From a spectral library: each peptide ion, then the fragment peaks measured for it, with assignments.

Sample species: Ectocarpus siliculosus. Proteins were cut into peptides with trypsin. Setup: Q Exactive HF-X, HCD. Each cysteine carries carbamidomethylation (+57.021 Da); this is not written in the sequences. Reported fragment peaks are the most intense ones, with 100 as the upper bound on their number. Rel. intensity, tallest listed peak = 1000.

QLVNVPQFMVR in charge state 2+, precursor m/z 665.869
[
101.072: 118 a1
102.055: 60
110.072: 47
112.051: 28
116.017: 27
120.081: 624 imm. F
123.117: 112
124.039: 27
129.066: 61
129.103: 206
130.086: 43
133.043: 135
136.062: 26
136.076: 351
141.066: 29
143.094: 45
143.118: 26
147.113: 60
157.097: 26
158.093: 33 y1-NH3
167.082: 29
169.134: 34 internal-VP-CO
173.129: 32
175.119: 189 y1
178.064: 28
186.124: 93 internal-VN-CO
191.118: 72
193.098: 35
196.145: 159
197.129: 192 internal-VP
199.181: 52
201.124: 31
202.107: 147
212.103: 39
213.087: 26
214.119: 214 internal-VN
214.155: 416 a2
216.123: 26
219.114: 42
219.149: 57
221.129: 39
224.140: 188 b2-H2O
225.122: 48 b2-NH3
226.119: 47 internal-PQ
233.165: 32
242.150: 281 b2
268.166: 31
274.187: 35 y2
276.135: 42 internal-QF
284.185: 46
285.185: 62
286.141: 29
289.097: 48
296.197: 55
323.208: 71 b3-H2O
324.191: 126 b3-NH3
341.218: 128 b3
389.208: 77 y6++
392.173: 28
393.216: 46
405.230: 33 y3
410.241: 61 internal-VNVP
426.272: 38 internal-LVNV
432.166: 37
437.252: 82 b4-H2O
438.235: 108 b4-NH3
449.193: 218
455.261: 62 b4
485.287: 40
492.283: 25
508.325: 25
509.309: 28
526.332: 27
536.320: 55 b5-H2O
537.304: 130 b5-NH3
552.300: 35 y4
595.227: 28
612.255: 316
656.864: 242 p-H2O++
680.362: 35 y5
691.902: 28
693.411: 52
711.324: 168
760.386: 61 y6-NH3
771.414: 33
777.408: 1000 y6
856.471: 36
858.388: 85
876.476: 107 y7
891.955: 32
959.446: 27
970.519: 47
990.520: 341 y8
1001.495: 28
1013.552: 26
1041.556: 64
1042.547: 43
1058.582: 46
1089.588: 312 y9
1111.575: 26
]
Certainty: very strong

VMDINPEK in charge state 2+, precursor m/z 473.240
[
70.066: 251 imm. P
72.077: 41
72.082: 1000 imm. V
74.061: 66
84.045: 84 imm. E-H2O
84.081: 227 imm. K-NH3
86.097: 531 imm. L/I
87.056: 41 imm. N
101.072: 59
102.055: 77 imm. E
104.054: 141 imm. M
110.072: 82
112.087: 50
115.087: 46
120.081: 500
129.103: 459 y1-H2O
130.087: 137 y1-NH3
131.082: 96
133.043: 140
134.994: 44
136.076: 164
141.066: 43
143.118: 49
147.113: 260 y1
155.081: 33
155.118: 892
155.133: 31
158.092: 42
159.076: 85
169.134: 42
171.077: 33
171.113: 46
173.129: 79
175.119: 410
180.103: 55
187.072: 50
196.145: 44
197.129: 195
199.108: 40 internal-PE-CO
199.180: 50
201.124: 91
203.122: 945 a2
203.144: 32
205.915: 76
207.113: 61
210.026: 34
211.010: 30
212.104: 49 internal-NP
214.091: 39
214.155: 72
215.140: 132
216.478: 35
216.503: 61
218.150: 45
224.140: 42
225.123: 38
227.103: 86 internal-PE
227.176: 63
229.132: 141
231.117: 102 b2
234.092: 38
235.109: 43
242.150: 35
243.135: 77
244.165: 49
247.076: 56 internal-MD
250.018: 55
261.973: 55
262.086: 30
283.144: 37
302.264: 29
343.164: 46 internal-DIN
346.143: 44 b3
351.205: 47
355.198: 46 y3-H2O
357.908: 36
360.202: 47
366.724: 87
373.209: 686 y3
422.241: 41
425.204: 30
430.240: 33
455.315: 43
456.303: 133
459.755: 66
468.246: 53
470.226: 48 y4-NH3
479.300: 49
487.252: 148 y4
501.280: 35
510.279: 79
516.289: 35
591.268: 34
600.339: 147 y5
687.359: 33
704.354: 96
715.363: 461 y6
732.439: 69
833.399: 30
846.401: 182 y7
]
Certainty: very strong

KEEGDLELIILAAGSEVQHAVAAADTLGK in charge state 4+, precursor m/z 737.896
[
204.135: 225 y2
217.081: 62 internal-SE
227.176: 116 internal-LI
261.123: 66
302.282: 234
302.850: 62
314.209: 217
317.216: 68 y3
418.264: 107 y4
458.226: 70
514.267: 214 b9++
527.284: 92 y11++
533.293: 100 y5
559.234: 90 b5
570.808: 195 b10++
571.303: 95
595.311: 94
604.328: 105 y6
612.248: 91
627.351: 98 b11++
629.815: 73
635.331: 62
675.372: 124 y7
686.909: 94
688.337: 209
695.414: 106
709.324: 106
711.993: 74
728.938: 139
729.441: 172
746.400: 248 y8
748.887: 99 y15++
749.387: 129 y15++ 13C
761.072: 101
777.400: 694 y16++
801.353: 368 b7
808.386: 94
812.917: 588 y17++
815.425: 150
839.927: 109 y18-NH3++
845.470: 155 y9
848.438: 751 y18++
849.931: 132
853.454: 109
859.420: 106
862.444: 100
879.425: 179
880.446: 103
886.444: 110 a8
898.468: 85
904.983: 311 y19++
909.444: 90
914.441: 665 b8
916.497: 323 y10
950.473: 133
961.507: 214 y20++
1010.512: 100 b9-NH3
1027.530: 1000 b9
1041.540: 122
1047.541: 198
1048.565: 344
1053.560: 213 y11
1081.496: 83
1136.548: 98
1140.610: 568 b10
1142.629: 110
1161.641: 213
1181.616: 123 y12
1274.731: 122
]
Certainty: very strong

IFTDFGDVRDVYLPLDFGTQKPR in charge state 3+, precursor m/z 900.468
[
211.144: 75
216.101: 84
216.123: 181
228.134: 136
233.165: 742 a2
244.165: 117
258.170: 369
261.160: 685 b2
272.171: 124 y2
298.203: 173
302.280: 121
313.224: 75
326.170: 190 internal-PLD
417.234: 95 y7++
470.266: 91
484.290: 97
485.293: 141
488.287: 80
542.306: 274
579.817: 507 y10++
629.369: 82 y5
633.319: 110 b11++
679.366: 259
686.396: 497 y6
714.837: 74 b12++
730.341: 95
731.329: 132
756.402: 353
757.395: 80
812.921: 253
833.466: 439 y7
835.422: 168
836.408: 111
841.434: 376
843.421: 98
844.418: 115
850.401: 79
890.969: 237
891.949: 97
894.499: 247
895.428: 136 b8
904.478: 91
905.484: 186
914.460: 83
942.487: 190
948.491: 433 y8
952.535: 192 y16++
953.024: 222
953.498: 137
964.468: 221
965.452: 159
982.462: 191
1008.510: 91
1038.537: 114 y18++
1043.510: 92
1055.525: 95
1061.582: 178 y9
1062.554: 95
1065.532: 130
1071.520: 428
1081.068: 337
1111.532: 174
1112.067: 135 y19++
1112.559: 439
1123.549: 78
1125.573: 126
1129.544: 322
1140.550: 228
1158.628: 1000 y10
1166.538: 107 b10
1168.538: 94
1169.600: 176 y20++
1198.562: 376
1199.558: 389
1200.570: 492
1201.558: 127
1211.601: 110 y21-NH3++
1220.122: 542 y21++
1245.565: 114
1265.621: 160 b11
1266.633: 162 b11 13C
1293.631: 153 y22++
1294.157: 197
1294.642: 201
1312.632: 101
1313.658: 174
1314.643: 81
1330.655: 83
1358.628: 108
1368.657: 115
1369.650: 152
1425.698: 265
1426.696: 466
1427.682: 154
1428.683: 323 b12
1513.736: 150
1539.781: 177
1541.766: 399 b13
1543.744: 138
1681.859: 104
]
Certainty: very strong